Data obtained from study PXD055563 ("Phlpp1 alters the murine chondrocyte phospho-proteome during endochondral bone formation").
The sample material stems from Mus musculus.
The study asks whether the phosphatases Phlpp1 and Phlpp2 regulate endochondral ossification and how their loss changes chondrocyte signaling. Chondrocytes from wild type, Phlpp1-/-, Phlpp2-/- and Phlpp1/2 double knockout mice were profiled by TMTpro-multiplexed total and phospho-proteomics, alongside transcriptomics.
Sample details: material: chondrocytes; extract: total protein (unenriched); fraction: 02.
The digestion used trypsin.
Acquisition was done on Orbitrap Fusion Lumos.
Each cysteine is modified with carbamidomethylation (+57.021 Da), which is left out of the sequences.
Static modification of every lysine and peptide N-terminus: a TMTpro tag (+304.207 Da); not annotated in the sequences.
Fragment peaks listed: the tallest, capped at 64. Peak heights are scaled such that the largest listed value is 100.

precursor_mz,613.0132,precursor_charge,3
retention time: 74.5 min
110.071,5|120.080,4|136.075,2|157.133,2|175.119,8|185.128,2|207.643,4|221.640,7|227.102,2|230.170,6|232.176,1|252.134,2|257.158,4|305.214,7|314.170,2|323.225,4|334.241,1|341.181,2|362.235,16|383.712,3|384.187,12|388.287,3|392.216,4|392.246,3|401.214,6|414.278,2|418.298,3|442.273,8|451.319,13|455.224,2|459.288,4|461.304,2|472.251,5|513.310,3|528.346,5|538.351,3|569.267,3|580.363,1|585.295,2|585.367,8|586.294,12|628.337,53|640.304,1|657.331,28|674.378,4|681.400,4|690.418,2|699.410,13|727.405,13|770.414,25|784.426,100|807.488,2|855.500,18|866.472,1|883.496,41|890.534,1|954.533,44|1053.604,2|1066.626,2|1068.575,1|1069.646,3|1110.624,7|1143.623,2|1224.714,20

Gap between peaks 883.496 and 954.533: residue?
They sit 71.037 apart, and that matches alanine (A) (residue mass 71.037).

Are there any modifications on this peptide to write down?
No.

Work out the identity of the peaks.
  175.119 y1 +R
  401.214 y3 +PE
  472.251 y4 +A
  586.294 y5 +N
  657.331 y6 +A
  770.414 y7 +L
  1053.604 y10 +VAL
  1110.624 y11 +G
  442.273 b1 +H
  221.640 b1++
  513.310 b2 +A
  257.158 b2++
  628.337 b3 +D
  727.405 b4 +V
  784.426 b5 +G
  883.496 b6 +V
  954.533 b7 +A
  384.187 y3-NH3
  455.224 y4-NH3
  569.267 y5-NH3
  640.304 y6-NH3
  866.472 y8-NH3
  383.712 b5-H2O++
  414.278 a1
  699.410 a4
  855.500 a6
  157.133 internal AL-CO
  185.128 internal AL
  227.102 internal PE
  110.071 Imm-H
  305.214 cleaved tag

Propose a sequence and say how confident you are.
* HADVGVALLANAPER [99%]

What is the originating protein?
Endoplasmic reticulum transmembrane helix translocase (Atp13a1, Q9EPE9), residues 871 to 885 (not unique: other genes encoding it, 1).

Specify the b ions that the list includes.
b1, b2, b3, b4, b5, b6 and b7.

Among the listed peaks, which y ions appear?
y1, y3, y4, y5, y6, y7, y10 and y11.